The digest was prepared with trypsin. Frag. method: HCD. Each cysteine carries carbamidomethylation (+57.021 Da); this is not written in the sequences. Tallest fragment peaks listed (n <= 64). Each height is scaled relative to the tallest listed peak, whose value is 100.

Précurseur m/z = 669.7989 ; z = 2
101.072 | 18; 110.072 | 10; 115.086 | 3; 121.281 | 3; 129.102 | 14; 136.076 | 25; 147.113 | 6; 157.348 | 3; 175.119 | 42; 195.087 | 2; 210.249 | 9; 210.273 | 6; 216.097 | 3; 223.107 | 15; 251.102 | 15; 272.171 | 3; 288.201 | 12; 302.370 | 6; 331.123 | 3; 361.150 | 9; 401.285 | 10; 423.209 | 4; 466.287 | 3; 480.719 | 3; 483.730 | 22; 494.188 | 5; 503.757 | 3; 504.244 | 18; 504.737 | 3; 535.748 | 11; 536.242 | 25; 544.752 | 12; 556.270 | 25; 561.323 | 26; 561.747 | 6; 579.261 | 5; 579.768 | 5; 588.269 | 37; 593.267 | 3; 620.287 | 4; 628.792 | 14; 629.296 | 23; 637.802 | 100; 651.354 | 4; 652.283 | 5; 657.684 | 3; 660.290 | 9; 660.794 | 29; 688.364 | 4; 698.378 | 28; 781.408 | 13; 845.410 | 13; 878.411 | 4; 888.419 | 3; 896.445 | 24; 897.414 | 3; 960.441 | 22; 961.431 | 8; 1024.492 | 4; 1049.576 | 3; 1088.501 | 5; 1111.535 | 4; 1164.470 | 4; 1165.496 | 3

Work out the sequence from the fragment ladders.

Precursor record: m/z 669.7989 | charge 2+ | neutral mass 1337.583 Da.

Stepping through the y ions from the C-terminus, beginning from water plus a proton (19.018):
y1 175.119: +156.101 = R
y2 288.201: +113.082 = L/I
y3 401.285: +113.084 = L/I
y4 561.323: +160.038 = C(+57.02)
y5 698.378: +137.055 = H
y6 845.410: +147.032 = M(+15.99)
y7 960.441: +115.031 = D
y8 1088.501: +128.060 = Q
Step from the last y ion to MH+: 250.09 = tentatively S + Y, order unknown

b series (read from the N-terminus; start 1.007, a proton):
b2 251.102: +250.095 = tentatively S + Y, order unknown
b4 494.188: +243.086 = tentatively D + Q, or E + N, or G + W, order unknown
b ion 1164.470: +670.282 = a gap that this step does not resolve
Whole peptide (MH+, less water) minus the last b ion: 156.11 = R

Together the steps give {250.095}QDM[Oxidation]HCLLR, with each open stretch written as its mass. Leu and Ile weigh the same, so both are written L.

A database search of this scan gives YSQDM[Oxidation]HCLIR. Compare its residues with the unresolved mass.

YS accounts for the 250.095 gap (calc. 250.095).
The whole peptide comes to 1337.586 Da, against 1337.583 measured.

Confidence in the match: 99%
Peak annotations: [(101.072, "Q immonium"), (110.072, "H immonium"), (136.076, "Y immonium"), (175.119, "y1"), (216.097, "internal SQ"), (223.107, "a2"), (251.102, "b2"), (288.201, "y2"), (331.123, "internal SQD"), (361.150, "b3-H2O"), (401.285, "y3"), (423.209, "y6++"), (480.719, "y7++"), (494.188, "b4"), (535.748, "y8-H2O++"), (536.242, "y8-NH3++"), (544.752, "y8++"), (556.270, "y9-CH4SO++"), (561.323, "y4"), (579.261, "y9-H2O++"), (579.768, "y9-H2O++ isotope"), (588.269, "y9++"), (637.802, "precursor-CH4SO++"), (660.794, "precursor-H2O++"), (698.378, "y5"), (781.408, "y6-CH4SO"), (845.410, "y6"), (896.445, "y7-CH4SO"), (960.441, "y7"), (1024.492, "y8-CH4SO"), (1088.501, "y8"), (1111.535, "y9-CH4SO"), (1164.470, "b9")]